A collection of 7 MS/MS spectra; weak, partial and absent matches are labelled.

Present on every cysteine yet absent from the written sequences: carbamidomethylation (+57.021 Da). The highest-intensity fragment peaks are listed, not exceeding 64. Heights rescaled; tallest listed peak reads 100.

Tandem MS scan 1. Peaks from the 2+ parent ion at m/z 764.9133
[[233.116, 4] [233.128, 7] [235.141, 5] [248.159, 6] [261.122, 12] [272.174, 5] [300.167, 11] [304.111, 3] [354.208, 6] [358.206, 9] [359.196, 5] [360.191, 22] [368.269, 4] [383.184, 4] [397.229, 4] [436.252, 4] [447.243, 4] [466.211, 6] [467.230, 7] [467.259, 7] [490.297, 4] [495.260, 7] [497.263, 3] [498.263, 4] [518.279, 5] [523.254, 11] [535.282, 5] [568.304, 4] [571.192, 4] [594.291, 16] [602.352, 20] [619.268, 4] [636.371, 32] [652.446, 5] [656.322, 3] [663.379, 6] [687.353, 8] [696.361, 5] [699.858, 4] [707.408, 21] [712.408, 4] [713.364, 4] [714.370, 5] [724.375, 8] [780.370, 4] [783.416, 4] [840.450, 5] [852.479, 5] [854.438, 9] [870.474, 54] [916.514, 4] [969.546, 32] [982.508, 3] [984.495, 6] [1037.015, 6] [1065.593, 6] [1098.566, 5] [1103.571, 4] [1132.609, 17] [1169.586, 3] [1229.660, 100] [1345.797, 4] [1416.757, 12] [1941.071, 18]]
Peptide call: IWPYVYAFLQTK
Assignment confidence: 0.99
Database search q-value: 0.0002
Explained peaks:
[[233.116, 4][none] [233.128, 7][PY-CO internal] [235.141, 5][none] [248.159, 6][y2] [261.122, 12][PY internal] [272.174, 5][a2] [300.167, 11][b2] [304.111, 3][none] [354.208, 6][y6^2] [358.206, 9][y3-H2O] [359.196, 5][y3-NH3] [360.191, 22][PYV internal] [368.269, 4][none] [383.184, 4][none] [397.229, 4][b3] [436.252, 4][none] [447.243, 4][none] [466.211, 6][none] [467.230, 7][none] [467.259, 7][none] [490.297, 4][none] [495.260, 7][YAFL internal] [497.263, 3][none] [498.263, 4][none] [518.279, 5][none] [523.254, 11][PYVY internal] [535.282, 5][none] [568.304, 4][none] [571.192, 4][none] [594.291, 16][PYVYA internal] [602.352, 20][none] [619.268, 4][none] [636.371, 32][y5] [652.446, 5][none] [656.322, 3][none] [663.379, 6][none] [687.353, 8][none] [696.361, 5][none] [699.858, 4][y11-NH3^2] [707.408, 21][y6] [712.408, 4][none] [713.364, 4][none] [714.370, 5][none] [724.375, 8][none] [780.370, 4][none] [783.416, 4][none] [840.450, 5][none] [852.479, 5][none] [854.438, 9][none] [870.474, 54][y7] [916.514, 4][none] [969.546, 32][y8] [982.508, 3][none] [984.495, 6][none] [1037.015, 6][none] [1065.593, 6][none] [1098.566, 5][none] [1103.571, 4][none] [1132.609, 17][y9] [1169.586, 3][none] [1229.660, 100][y10] [1345.797, 4][none] [1416.757, 12][none] [1941.071, 18][none]]

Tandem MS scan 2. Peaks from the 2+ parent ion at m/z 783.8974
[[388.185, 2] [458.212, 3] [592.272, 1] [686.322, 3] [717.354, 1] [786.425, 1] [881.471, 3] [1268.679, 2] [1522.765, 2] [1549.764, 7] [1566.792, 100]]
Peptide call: RWDLDLTYVTER
Assignment confidence: 0.60
Explained peaks:
[[388.185, 2][y3-NH3] [458.212, 3][b3] [592.272, 1][none] [686.322, 3][b5] [717.354, 1][none] [786.425, 1][none] [881.471, 3][y7] [1268.679, 2][none] [1522.765, 2][none] [1549.764, 7][none] [1566.792, 100][p]]

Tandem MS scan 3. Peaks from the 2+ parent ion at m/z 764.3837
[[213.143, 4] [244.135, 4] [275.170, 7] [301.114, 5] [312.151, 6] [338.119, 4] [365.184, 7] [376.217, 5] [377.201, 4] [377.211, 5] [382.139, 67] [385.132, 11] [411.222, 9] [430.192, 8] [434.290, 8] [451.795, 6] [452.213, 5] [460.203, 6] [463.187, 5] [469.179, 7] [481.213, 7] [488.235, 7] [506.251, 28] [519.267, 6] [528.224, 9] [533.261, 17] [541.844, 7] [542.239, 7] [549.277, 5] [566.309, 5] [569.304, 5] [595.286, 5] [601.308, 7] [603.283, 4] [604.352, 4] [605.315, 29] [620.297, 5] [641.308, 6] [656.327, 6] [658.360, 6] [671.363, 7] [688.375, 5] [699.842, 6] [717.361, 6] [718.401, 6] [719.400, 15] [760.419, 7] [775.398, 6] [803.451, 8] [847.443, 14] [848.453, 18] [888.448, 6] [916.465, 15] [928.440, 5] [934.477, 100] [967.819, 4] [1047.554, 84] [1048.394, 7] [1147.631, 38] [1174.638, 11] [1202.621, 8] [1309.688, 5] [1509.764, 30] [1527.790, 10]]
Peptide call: SMYVLSELVETEK
Assignment confidence: 0.99
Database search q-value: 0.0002
Explained peaks:
[[213.143, 4][none] [244.135, 4][none] [275.170, 7][none] [301.114, 5][none] [312.151, 6][none] [338.119, 4][none] [365.184, 7][none] [376.217, 5][none] [377.201, 4][y3] [377.211, 5][none] [382.139, 67][b3] [385.132, 11][none] [411.222, 9][none] [430.192, 8][none] [434.290, 8][none] [451.795, 6][none] [452.213, 5][none] [460.203, 6][none] [463.187, 5][none] [469.179, 7][none] [481.213, 7][b4] [488.235, 7][y4-H2O] [506.251, 28][y4] [519.267, 6][none] [528.224, 9][none] [533.261, 17][none] [541.844, 7][none] [542.239, 7][none] [549.277, 5][none] [566.309, 5][none] [569.304, 5][none] [595.286, 5][none] [601.308, 7][none] [603.283, 4][none] [604.352, 4][none] [605.315, 29][y5] [620.297, 5][none] [641.308, 6][none] [656.327, 6][none] [658.360, 6][none] [671.363, 7][none] [688.375, 5][none] [699.842, 6][none] [717.361, 6][none] [718.401, 6][y6] [719.400, 15][none] [760.419, 7][none] [775.398, 6][none] [803.451, 8][none] [847.443, 14][y7] [848.453, 18][none] [888.448, 6][none] [916.465, 15][y8-H2O] [928.440, 5][none] [934.477, 100][y8] [967.819, 4][none] [1047.554, 84][y9] [1048.394, 7][none] [1147.631, 38][none] [1174.638, 11][none] [1202.621, 8][none] [1309.688, 5][y11] [1509.764, 30][none] [1527.790, 10][none]]

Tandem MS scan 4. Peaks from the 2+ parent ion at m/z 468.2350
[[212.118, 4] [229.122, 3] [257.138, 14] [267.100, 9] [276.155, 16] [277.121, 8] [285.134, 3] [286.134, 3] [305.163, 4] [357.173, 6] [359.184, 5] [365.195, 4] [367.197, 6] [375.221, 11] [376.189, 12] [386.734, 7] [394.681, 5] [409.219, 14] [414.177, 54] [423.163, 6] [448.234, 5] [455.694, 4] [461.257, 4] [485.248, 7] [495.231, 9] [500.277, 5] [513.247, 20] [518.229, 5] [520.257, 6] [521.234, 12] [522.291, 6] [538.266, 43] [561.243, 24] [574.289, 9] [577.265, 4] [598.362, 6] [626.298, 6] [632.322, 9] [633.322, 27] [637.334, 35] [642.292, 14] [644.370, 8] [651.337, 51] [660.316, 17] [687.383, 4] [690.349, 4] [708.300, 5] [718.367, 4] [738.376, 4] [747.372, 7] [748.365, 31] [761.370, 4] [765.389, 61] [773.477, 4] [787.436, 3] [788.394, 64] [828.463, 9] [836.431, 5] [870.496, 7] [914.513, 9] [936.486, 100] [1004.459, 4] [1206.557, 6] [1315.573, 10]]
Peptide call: FHEFVEK
Assignment confidence: 0.98
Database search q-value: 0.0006
Explained peaks:
[[212.118, 4][none] [229.122, 3][none] [257.138, 14][a2] [267.100, 9][none] [276.155, 16][y2] [277.121, 8][none] [285.134, 3][b2] [286.134, 3][none] [305.163, 4][none] [357.173, 6][none] [359.184, 5][none] [365.195, 4][none] [367.197, 6][none] [375.221, 11][y3] [376.189, 12][none] [386.734, 7][none] [394.681, 5][none] [409.219, 14][none] [414.177, 54][b3] [423.163, 6][none] [448.234, 5][none] [455.694, 4][none] [461.257, 4][none] [485.248, 7][none] [495.231, 9][none] [500.277, 5][none] [513.247, 20][HEFV internal] [518.229, 5][none] [520.257, 6][none] [521.234, 12][none] [522.291, 6][y4] [538.266, 43][none] [561.243, 24][b4] [574.289, 9][none] [577.265, 4][none] [598.362, 6][none] [626.298, 6][none] [632.322, 9][a5] [633.322, 27][y5-H2O] [637.334, 35][none] [642.292, 14][none] [644.370, 8][none] [651.337, 51][y5] [660.316, 17][b5] [687.383, 4][none] [690.349, 4][none] [708.300, 5][none] [718.367, 4][none] [738.376, 4][none] [747.372, 7][none] [748.365, 31][none] [761.370, 4][none] [765.389, 61][none] [773.477, 4][none] [787.436, 3][none] [788.394, 64][y6] [828.463, 9][none] [836.431, 5][none] [870.496, 7][none] [914.513, 9][none] [936.486, 100][none] [1004.459, 4][none] [1206.557, 6][none] [1315.573, 10][none]]

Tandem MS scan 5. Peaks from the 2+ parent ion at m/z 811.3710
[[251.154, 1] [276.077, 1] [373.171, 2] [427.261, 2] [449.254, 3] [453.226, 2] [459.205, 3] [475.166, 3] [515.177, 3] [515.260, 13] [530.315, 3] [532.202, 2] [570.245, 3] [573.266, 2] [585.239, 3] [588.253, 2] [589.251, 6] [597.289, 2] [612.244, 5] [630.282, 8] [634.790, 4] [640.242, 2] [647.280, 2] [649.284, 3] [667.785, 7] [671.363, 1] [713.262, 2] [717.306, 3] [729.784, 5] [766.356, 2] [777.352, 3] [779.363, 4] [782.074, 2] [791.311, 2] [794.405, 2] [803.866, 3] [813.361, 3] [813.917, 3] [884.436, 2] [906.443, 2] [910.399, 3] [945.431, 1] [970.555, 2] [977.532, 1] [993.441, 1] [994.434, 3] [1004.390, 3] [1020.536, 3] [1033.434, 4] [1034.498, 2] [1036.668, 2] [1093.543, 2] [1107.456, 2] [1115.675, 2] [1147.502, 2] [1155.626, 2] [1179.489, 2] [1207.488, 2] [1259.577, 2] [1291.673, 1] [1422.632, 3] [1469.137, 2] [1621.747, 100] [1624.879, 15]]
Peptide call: SLEEEEKFDPNER
Assignment confidence: 0.90
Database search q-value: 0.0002
Explained peaks:
[[251.154, 1][none] [276.077, 1][none] [373.171, 2][none] [427.261, 2][none] [449.254, 3][none] [453.226, 2][y7^2] [459.205, 3][b4] [475.166, 3][none] [515.177, 3][none] [515.260, 13][y4] [530.315, 3][none] [532.202, 2][none] [570.245, 3][b5-H2O] [573.266, 2][y9-H2O^2] [585.239, 3][none] [588.253, 2][b5] [589.251, 6][none] [597.289, 2][none] [612.244, 5][none] [630.282, 8][y5] [634.790, 4][none] [640.242, 2][none] [647.280, 2][none] [649.284, 3][none] [667.785, 7][none] [671.363, 1][none] [713.262, 2][none] [717.306, 3][b6] [729.784, 5][none] [766.356, 2][none] [777.352, 3][y6] [779.363, 4][none] [782.074, 2][none] [791.311, 2][none] [794.405, 2][none] [803.866, 3][none] [813.361, 3][none] [813.917, 3][none] [884.436, 2][none] [906.443, 2][none] [910.399, 3][none] [945.431, 1][none] [970.555, 2][none] [977.532, 1][none] [993.441, 1][none] [994.434, 3][none] [1004.390, 3][none] [1020.536, 3][none] [1033.434, 4][none] [1034.498, 2][y8] [1036.668, 2][none] [1093.543, 2][none] [1107.456, 2][none] [1115.675, 2][none] [1147.502, 2][none] [1155.626, 2][none] [1179.489, 2][none] [1207.488, 2][none] [1259.577, 2][none] [1291.673, 1][none] [1422.632, 3][none] [1469.137, 2][none] [1621.747, 100][p] [1624.879, 15][none]]

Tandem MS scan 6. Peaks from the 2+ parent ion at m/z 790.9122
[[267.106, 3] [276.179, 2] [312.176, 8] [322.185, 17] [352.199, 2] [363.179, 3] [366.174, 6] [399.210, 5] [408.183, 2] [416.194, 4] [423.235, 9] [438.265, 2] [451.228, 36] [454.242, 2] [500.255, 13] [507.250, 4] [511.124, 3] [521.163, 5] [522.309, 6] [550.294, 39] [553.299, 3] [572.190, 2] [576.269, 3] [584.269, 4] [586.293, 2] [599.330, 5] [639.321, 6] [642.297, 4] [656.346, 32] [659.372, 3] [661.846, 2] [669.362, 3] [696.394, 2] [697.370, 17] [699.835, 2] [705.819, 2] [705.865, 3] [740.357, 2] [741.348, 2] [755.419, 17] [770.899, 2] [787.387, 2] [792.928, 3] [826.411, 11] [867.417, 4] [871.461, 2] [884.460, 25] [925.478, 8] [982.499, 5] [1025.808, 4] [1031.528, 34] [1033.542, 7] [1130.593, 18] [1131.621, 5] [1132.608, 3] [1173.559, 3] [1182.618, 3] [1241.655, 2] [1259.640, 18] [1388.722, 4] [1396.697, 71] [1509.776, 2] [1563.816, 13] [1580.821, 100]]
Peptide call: AIHEVFEVGVTSHR
Assignment confidence: 0.99
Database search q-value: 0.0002
Explained peaks:
[[267.106, 3][HE internal] [276.179, 2][none] [312.176, 8][y2] [322.185, 17][b3] [352.199, 2][none] [363.179, 3][none] [366.174, 6][none] [399.210, 5][y3] [408.183, 2][none] [416.194, 4][none] [423.235, 9][a4] [438.265, 2][none] [451.228, 36][b4] [454.242, 2][b8-H2O^2] [500.255, 13][y4] [507.250, 4][none] [511.124, 3][none] [521.163, 5][none] [522.309, 6][none] [550.294, 39][b5] [553.299, 3][none] [572.190, 2][none] [576.269, 3][none] [584.269, 4][none] [586.293, 2][none] [599.330, 5][y5] [639.321, 6][y6-NH3] [642.297, 4][none] [656.346, 32][y6] [659.372, 3][none] [661.846, 2][none] [669.362, 3][none] [696.394, 2][none] [697.370, 17][b6] [699.835, 2][none] [705.819, 2][none] [705.865, 3][none] [740.357, 2][none] [741.348, 2][none] [755.419, 17][y7] [770.899, 2][none] [787.387, 2][none] [792.928, 3][none] [826.411, 11][b7] [867.417, 4][y8-NH3] [871.461, 2][none] [884.460, 25][y8] [925.478, 8][b8] [982.499, 5][b9] [1025.808, 4][none] [1031.528, 34][y9] [1033.542, 7][none] [1130.593, 18][y10] [1131.621, 5][none] [1132.608, 3][none] [1173.559, 3][none] [1182.618, 3][b11] [1241.655, 2][none] [1259.640, 18][y11] [1388.722, 4][none] [1396.697, 71][y12] [1509.776, 2][y13] [1563.816, 13][none] [1580.821, 100][p]]

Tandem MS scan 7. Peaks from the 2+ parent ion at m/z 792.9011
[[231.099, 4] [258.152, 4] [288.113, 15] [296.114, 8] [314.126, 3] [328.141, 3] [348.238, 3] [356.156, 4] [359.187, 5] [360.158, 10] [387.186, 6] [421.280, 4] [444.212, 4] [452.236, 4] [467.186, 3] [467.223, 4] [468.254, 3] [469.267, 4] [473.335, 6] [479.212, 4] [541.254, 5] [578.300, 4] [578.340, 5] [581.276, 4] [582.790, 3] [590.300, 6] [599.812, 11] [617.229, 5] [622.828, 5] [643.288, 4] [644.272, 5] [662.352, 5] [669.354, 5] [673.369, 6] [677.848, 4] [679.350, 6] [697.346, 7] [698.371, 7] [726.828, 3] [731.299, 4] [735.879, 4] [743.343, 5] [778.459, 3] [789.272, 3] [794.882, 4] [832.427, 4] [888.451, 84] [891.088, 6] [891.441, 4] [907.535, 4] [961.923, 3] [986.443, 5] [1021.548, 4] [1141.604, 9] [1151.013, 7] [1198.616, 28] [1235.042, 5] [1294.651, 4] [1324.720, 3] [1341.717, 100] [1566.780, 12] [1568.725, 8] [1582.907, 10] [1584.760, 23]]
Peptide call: TEGVGPGVPGEVEMVK
Assignment confidence: 0.90
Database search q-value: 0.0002
Explained peaks:
[[231.099, 4][b2] [258.152, 4][none] [288.113, 15][none] [296.114, 8][none] [314.126, 3][none] [328.141, 3][none] [348.238, 3][none] [356.156, 4][none] [359.187, 5][none] [360.158, 10][VEM internal] [387.186, 6][b4] [421.280, 4][none] [444.212, 4][b5] [452.236, 4][none] [467.186, 3][none] [467.223, 4][none] [468.254, 3][none] [469.267, 4][none] [473.335, 6][none] [479.212, 4][none] [541.254, 5][b6] [578.300, 4][none] [578.340, 5][none] [581.276, 4][none] [582.790, 3][none] [590.300, 6][none] [599.812, 11][y12^2] [617.229, 5][none] [622.828, 5][none] [643.288, 4][none] [644.272, 5][none] [662.352, 5][none] [669.354, 5][y14-NH3^2] [673.369, 6][none] [677.848, 4][y14^2] [679.350, 6][b8-H2O] [697.346, 7][b8] [698.371, 7][none] [726.828, 3][none] [731.299, 4][none] [735.879, 4][none] [743.343, 5][none] [778.459, 3][none] [789.272, 3][none] [794.882, 4][none] [832.427, 4][none] [888.451, 84][y8] [891.088, 6][none] [891.441, 4][none] [907.535, 4][none] [961.923, 3][none] [986.443, 5][none] [1021.548, 4][none] [1141.604, 9][y11] [1151.013, 7][none] [1198.616, 28][y12] [1235.042, 5][none] [1294.651, 4][none] [1324.720, 3][none] [1341.717, 100][none] [1566.780, 12][none] [1568.725, 8][none] [1582.907, 10][none] [1584.760, 23][none]]

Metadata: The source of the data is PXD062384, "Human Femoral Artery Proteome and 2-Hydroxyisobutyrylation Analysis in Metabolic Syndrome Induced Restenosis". The sample is from Homo sapiens. The protease here was trypsin. Source instrument: timsTOF Pro. These are deconvoluted peaks, so an ion of higher charge, the precursor included, can appear at its 1+ m/z.